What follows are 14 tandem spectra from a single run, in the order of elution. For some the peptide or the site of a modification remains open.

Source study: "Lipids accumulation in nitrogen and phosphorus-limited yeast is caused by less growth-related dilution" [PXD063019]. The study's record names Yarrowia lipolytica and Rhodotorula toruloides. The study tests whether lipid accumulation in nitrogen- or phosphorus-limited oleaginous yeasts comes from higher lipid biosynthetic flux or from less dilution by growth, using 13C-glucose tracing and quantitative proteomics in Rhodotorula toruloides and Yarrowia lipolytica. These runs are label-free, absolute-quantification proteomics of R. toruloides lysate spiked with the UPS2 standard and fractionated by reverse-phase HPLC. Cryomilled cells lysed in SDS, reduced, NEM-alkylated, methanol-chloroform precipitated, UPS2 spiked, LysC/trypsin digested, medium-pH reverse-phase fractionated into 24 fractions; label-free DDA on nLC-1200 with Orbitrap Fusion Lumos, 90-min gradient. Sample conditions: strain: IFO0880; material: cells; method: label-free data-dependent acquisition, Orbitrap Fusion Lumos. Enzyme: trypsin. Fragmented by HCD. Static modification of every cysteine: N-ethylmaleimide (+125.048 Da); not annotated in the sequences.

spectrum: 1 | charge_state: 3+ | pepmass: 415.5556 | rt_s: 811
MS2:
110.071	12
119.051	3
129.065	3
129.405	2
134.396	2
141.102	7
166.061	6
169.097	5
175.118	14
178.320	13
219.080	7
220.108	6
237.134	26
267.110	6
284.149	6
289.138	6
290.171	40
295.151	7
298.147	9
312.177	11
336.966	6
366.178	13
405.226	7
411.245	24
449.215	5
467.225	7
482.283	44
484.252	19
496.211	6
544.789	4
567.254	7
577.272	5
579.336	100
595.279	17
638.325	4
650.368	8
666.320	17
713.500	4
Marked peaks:
- 110.07: immonium H
- 141.10: int AP-CO
- 169.10: int AP
- 175.12: y1
- 237.13: b2
- 267.11: int HE
- 289.14: b5-H2O++
- 290.17: y5++
- 295.15: y2-NH3
- 298.15: b5++
- 312.18: y2
- 366.18: b3
- 405.23: int PAVH
- 411.25: y3
- 449.22: b4-H2O
- 467.23: b4
- 482.28: y4
- 496.21: int HETQ
- 577.27: b5-H2O
- 579.34: y5
- 595.28: b5
- 638.33: a6
- 650.37: y6
- 666.32: b6
Sequence: VHETQAPAVHR
Reliability: 0.99
Chemical formula: C53H85N19O16 | Mass error: +2.2 ppm

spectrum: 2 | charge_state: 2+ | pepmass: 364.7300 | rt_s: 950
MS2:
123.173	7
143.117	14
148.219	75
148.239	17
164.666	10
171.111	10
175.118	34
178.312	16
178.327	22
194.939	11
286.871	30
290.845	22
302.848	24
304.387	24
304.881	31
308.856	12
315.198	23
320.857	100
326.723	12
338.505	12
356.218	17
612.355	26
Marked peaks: no assignments
Sequence: not identified

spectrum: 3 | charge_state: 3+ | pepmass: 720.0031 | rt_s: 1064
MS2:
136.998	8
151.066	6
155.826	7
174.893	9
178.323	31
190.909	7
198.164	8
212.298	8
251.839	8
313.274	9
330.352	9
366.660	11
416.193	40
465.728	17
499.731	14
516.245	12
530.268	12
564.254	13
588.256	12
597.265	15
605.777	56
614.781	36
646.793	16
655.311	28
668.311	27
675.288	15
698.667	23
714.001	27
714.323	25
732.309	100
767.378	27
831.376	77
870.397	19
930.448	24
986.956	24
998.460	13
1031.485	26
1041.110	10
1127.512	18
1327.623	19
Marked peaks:
- 366.66: y6++
- 416.19: y7++
- 465.73: y8++
- 499.73: b9++
- 516.25: y9++
- 530.27: b5
- 564.25: b10++
- 588.26: y4
- 605.78: b11-H2O++
- 614.78: b11++
- 655.31: b12-H2O++
- 668.31: y6-CH4SO
- 675.29: y5
- 698.67: precursor-CH4SO+++
- 714.00: precursor-H2O+++
- 714.32: precursor-NH3+++
- 732.31: y6
- 767.38: y7-CH4SO
- 831.38: y7
- 870.40: b8
- 930.45: y8
- 986.96: y17++
- 998.46: b9
- 1031.49: y9
- 1127.51: b10
- 1327.62: b12
Sequence: ANSTRPNEQETVVGSM[Oxidation]HER
Reliability: 0.99
Chemical formula: C85H140N30O34S | Mass error: +0.3 ppm

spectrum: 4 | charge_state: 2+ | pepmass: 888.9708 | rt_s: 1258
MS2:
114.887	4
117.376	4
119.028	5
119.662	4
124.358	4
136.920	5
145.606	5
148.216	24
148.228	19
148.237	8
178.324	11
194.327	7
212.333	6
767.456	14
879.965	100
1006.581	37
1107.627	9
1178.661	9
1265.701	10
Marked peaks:
- 767.46: y7
- 879.97: precursor-H2O++
- 1006.58: y10
- 1107.63: y11
- 1178.66: y12
- 1265.70: y13
Sequence: QPSAQSATPAAPAARPQK
Reliability: 0.90
Chemical formula: C75H125N25O25 | Mass error: -0.4 ppm | Protein's organism: Rhodotorula toruloides

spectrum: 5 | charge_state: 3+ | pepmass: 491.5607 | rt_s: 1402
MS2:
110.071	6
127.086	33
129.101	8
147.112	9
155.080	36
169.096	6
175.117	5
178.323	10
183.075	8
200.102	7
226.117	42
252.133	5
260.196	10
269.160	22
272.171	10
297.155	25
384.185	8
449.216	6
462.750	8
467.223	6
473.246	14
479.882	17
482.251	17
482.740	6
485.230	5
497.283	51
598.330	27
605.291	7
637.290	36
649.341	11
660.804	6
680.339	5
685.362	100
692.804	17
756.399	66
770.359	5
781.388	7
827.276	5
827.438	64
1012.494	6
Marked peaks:
- 110.07: immonium H
- 129.10: y1-H2O
- 147.11: y1
- 183.08: b2-NH3
- 200.10: b2
- 260.20: y2
- 605.29: y10-CH4SO++
- 637.29: y10++
- 692.80: y11-NH3++
- 770.36: y6
- 1012.49: y8
Sequence: AQNM[Oxidation]LEHEDEIK
Reliability: 0.90
Chemical formula: C60H97N17O24S | Mass error: -0.7 ppm

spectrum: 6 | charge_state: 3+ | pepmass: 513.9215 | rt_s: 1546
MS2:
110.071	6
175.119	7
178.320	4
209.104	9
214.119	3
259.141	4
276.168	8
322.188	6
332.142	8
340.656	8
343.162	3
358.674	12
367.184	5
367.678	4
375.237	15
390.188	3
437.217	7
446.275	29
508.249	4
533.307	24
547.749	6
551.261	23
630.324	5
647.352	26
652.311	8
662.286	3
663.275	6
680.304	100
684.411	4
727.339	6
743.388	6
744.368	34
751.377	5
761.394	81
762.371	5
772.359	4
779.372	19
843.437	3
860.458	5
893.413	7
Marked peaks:
- 110.07: immonium H
- 175.12: y1
- 209.10: b2
- 214.12: int VN
- 259.14: y2-NH3
- 276.17: y2
- 322.19: b3
- 332.14: b6-NH3++
- 340.66: b6++
- 343.16: int LDN
- 375.24: y3
- 390.19: b7++
- 437.22: b4
- 446.28: y4
- 508.25: precursor-NH3+++
- 533.31: y5
- 547.75: b10++
- 551.26: b5
- 630.32: y6-NH3
- 647.35: y6
- 652.31: a6
- 662.29: b6-H2O
- 663.28: b6-NH3
- 680.30: b6
- 743.39: y7-H2O
- 744.37: y7-NH3
- 751.38: a7
- 761.39: y7
- 779.37: b7
- 843.44: y8-NH3
- 860.46: y8
- 893.41: b8
Sequence: HALDNEVNNSAVTR
Reliability: 0.99
Chemical formula: C62H102N22O24 | Mass error: -0.7 ppm

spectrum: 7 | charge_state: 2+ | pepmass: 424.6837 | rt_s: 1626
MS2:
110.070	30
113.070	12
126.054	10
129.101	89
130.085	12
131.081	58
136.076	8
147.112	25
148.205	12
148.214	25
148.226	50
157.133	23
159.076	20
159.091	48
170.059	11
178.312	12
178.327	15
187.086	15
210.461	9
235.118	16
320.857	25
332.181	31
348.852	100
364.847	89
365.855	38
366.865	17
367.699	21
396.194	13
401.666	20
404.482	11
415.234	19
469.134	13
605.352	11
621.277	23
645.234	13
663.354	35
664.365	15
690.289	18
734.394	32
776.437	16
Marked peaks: no assignments
Sequence: no reliable match

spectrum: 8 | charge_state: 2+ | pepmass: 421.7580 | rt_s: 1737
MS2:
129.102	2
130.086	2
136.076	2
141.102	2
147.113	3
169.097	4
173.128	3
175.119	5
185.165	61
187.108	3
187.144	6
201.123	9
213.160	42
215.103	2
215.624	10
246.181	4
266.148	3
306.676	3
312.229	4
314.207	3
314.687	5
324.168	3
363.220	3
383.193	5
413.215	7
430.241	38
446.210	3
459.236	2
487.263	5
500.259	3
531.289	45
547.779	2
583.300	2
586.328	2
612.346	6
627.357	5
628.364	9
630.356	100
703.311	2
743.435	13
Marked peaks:
- 141.10: int PA-CO
- 169.10: int PA
- 173.13: int VT-CO
- 175.12: y1
- 185.17: a2
- 201.12: int VT
- 213.16: b2
- 215.62: y4++
- 266.15: y5++
- 306.68: y6-H2O++
- 312.23: b3
- 314.21: int LVT
- 363.22: y7-H2O++
- 413.22: y4-NH3
- 430.24: y4
- 531.29: y5
- 612.35: y6-H2O
- 630.36: y6
- 743.44: y7
Sequence: VLVTPASR
Reliability: 0.90
Chemical formula: C37H67N11O11 | Mass error: -0.8 ppm

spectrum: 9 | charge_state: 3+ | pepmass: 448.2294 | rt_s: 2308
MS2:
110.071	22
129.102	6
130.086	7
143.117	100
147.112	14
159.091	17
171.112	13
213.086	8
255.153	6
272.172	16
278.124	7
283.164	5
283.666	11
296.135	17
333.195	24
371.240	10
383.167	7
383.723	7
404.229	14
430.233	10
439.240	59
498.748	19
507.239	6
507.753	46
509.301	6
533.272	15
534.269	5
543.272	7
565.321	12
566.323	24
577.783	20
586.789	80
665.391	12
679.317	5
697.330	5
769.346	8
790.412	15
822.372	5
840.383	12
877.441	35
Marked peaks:
- 110.07: immonium H
- 129.10: y1-H2O
- 130.09: y1-NH3
- 143.12: a2
- 147.11: y1
- 159.09: immonium W
- 171.11: b2
- 278.12: int SAH-H2O
- 296.14: int SAH
- 333.20: y2
- 383.17: int SAHS
- 404.23: y3
- 498.75: y9-H2O++
- 507.75: y9++
- 533.27: y4
- 534.27: y10-H2O++
- 543.27: y10++
- 577.78: y11-H2O++
- 586.79: y11++
- 679.32: b8-H2O
- 697.33: b8
- 790.41: y7
- 877.44: y8
Sequence: GLSAHSGSIEAWK
Reliability: 0.99
Chemical formula: C59H91N17O19 | Mass error: -1.0 ppm

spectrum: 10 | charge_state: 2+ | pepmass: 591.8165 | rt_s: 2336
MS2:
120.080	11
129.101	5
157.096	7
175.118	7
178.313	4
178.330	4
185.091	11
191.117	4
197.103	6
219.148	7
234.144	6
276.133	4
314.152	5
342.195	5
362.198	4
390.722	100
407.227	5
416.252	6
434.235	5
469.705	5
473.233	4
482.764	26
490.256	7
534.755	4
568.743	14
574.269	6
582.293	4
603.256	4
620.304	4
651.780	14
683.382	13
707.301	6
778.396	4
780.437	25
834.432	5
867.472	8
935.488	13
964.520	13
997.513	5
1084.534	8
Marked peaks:
- 120.08: immonium F
- 157.10: int PS-CO
- 175.12: y1
- 185.09: int PS
- 191.12: a2
- 342.20: y6++
- 390.72: y7++
- 434.24: y8++
- 482.76: y9++
- 683.38: y6
- 780.44: y7
- 867.47: y8
- 964.52: y9
Sequence: FAPSPPVSPQR
Reliability: 0.90
Chemical formula: C54H83N15O15 | Mass error: -0.7 ppm

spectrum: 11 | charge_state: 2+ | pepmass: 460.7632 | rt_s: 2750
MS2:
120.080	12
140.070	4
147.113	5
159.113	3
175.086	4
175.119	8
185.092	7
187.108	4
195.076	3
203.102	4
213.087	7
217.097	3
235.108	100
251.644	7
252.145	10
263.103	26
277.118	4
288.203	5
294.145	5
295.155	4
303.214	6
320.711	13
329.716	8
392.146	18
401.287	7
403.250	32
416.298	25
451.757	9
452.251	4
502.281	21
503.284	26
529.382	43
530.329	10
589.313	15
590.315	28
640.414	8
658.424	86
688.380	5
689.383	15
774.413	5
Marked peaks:
- 120.08: immonium F
- 147.11: y1
- 235.11: a2
- 263.10: b2
- 277.12: int FE
- 303.21: y2
- 320.71: y5-H2O++
- 329.72: y5++
- 392.15: b3
- 403.25: y6++
- 416.30: y3
- 451.76: precursor-H2O++
- 452.25: precursor-NH3++
- 503.28: int FEIL
- 529.38: y4
- 640.41: y5-H2O
- 658.42: y5
- 774.41: b6
Sequence: DFEILRK
Reliability: 0.85
Not ruled out: DFEKLLR (0.05)
Chemical formula: C42H69N11O12 | Mass error: -0.9 ppm

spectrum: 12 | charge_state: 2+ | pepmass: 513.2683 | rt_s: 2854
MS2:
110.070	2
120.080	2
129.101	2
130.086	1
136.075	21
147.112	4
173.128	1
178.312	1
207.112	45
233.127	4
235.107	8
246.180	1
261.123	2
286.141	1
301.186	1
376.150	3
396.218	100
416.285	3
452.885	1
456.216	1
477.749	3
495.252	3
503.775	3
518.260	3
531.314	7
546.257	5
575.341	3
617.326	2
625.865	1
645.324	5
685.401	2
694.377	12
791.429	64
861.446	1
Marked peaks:
- 129.10: y1-H2O
- 130.09: y1-NH3
- 136.08: immonium Y
- 147.11: y1
- 207.11: a2
- 233.13: int YP-CO
- 235.11: b2
- 246.18: y2
- 261.12: int YP
- 286.14: int DGL
- 376.15: int PYD
- 396.22: y7++
- 416.29: y4
- 477.75: y8++
- 531.31: y5
- 546.26: int PYDGL
- 645.32: int PYDGLV
- 694.38: y6
- 791.43: y7
Sequence: AYPYDGLVK
Reliability: 0.99
Chemical formula: C49H72N10O14 | Mass error: -0.9 ppm

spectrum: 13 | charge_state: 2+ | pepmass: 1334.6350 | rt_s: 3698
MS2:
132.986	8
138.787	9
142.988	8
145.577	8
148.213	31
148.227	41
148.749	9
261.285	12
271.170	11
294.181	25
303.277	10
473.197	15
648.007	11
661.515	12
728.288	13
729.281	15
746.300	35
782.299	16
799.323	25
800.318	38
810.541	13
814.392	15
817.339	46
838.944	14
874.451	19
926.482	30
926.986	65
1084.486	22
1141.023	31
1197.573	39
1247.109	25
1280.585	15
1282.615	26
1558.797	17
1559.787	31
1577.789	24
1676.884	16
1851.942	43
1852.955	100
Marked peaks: no assignments
Sequence: no confident match

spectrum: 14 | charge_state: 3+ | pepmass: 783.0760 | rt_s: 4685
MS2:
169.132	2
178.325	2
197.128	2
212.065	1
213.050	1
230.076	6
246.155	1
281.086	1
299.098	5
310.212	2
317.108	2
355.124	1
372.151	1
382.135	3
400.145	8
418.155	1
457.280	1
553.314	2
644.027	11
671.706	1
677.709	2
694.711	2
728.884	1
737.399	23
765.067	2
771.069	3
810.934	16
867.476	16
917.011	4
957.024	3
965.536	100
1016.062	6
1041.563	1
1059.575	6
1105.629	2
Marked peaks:
- 169.13: int PV-CO
- 197.13: int PV
- 212.07: b2-H2O
- 213.05: b2-NH3
- 230.08: b2
- 246.16: y2
- 299.10: b3-H2O
- 310.21: int PVL
- 317.11: b3
- 400.15: b4-H2O
- 418.16: b4
- 457.28: int PVLF
- 553.31: y9++
- 677.71: y18+++
- 728.88: y13-NH3++
- 737.40: y13++
- 810.93: y14++
- 867.48: y15++
- 917.01: y16++
- 957.02: y17-NH3++
- 965.54: y17++
- 1016.06: y18++
- 1059.58: y19++
- 1105.63: y9
Sequence: DNSTPVLFPGVDLLNHRPEAR
Reliability: 0.90
Chemical formula: C103H163N31O32 | Mass error: -0.8 ppm